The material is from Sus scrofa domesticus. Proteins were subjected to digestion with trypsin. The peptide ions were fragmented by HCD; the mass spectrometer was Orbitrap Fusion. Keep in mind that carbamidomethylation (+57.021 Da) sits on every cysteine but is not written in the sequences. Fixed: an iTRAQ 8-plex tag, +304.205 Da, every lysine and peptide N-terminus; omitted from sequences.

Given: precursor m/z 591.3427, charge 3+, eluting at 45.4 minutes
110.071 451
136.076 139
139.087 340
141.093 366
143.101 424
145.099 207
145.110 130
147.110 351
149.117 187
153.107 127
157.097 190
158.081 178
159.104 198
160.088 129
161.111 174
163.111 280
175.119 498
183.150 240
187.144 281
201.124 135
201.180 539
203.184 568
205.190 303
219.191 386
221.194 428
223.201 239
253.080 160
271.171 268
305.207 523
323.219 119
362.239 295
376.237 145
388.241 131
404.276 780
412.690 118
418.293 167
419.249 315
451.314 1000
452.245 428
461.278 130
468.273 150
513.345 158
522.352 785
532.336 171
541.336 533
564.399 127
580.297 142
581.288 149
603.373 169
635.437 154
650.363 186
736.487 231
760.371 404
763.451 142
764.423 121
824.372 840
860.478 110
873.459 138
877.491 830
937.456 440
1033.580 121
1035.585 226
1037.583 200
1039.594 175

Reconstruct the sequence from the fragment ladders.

For precursor m/z 591.3427 and charge 3+: neutral mass 1771.006 Da.

Take water plus a proton (19.018) as the start and read the y series from the C-terminus:
y1 451.314: +432.296 = K(+304.21)
y2 522.352: +71.038 = A
y3 635.437: +113.085 = L/I
y4 736.487: +101.050 = T
Intact peptide (MH+) less the final y ion: 1035.53 = unidentified residues

Reading the b ions from the N-terminus, with a proton (1.007) as the start:
b1 452.245: +451.238 = M(+15.99) with the terminal +304.21
b2 580.297: +128.052 = Q
b4 824.372: +244.075 = a mass that would fit D + E, or M(+15.99) + P
b5 937.456: +113.084 = L/I

Between the cleavages of b 937.456 and y 736.487, by the precursor mass: 99.08 = V

Partial sequence: M[+15.9949]Q{244.075}LVTLAK. Read L as L or I.

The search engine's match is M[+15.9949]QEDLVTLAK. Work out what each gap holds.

The gap of 244.075 is ED, calculated 244.070.
The whole peptide comes to 1771.001 Da, against 1771.006 measured.

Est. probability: 99%
Peak assignments: {"451.314": "y1", "452.245": "b1", "522.352": "y2", "532.336": "y7^2", "580.297": "b2", "635.437": "y3", "736.487": "y4", "760.371": "b4-CH4SO", "824.372": "b4", "873.459": "b5-CH4SO", "937.456": "b5"}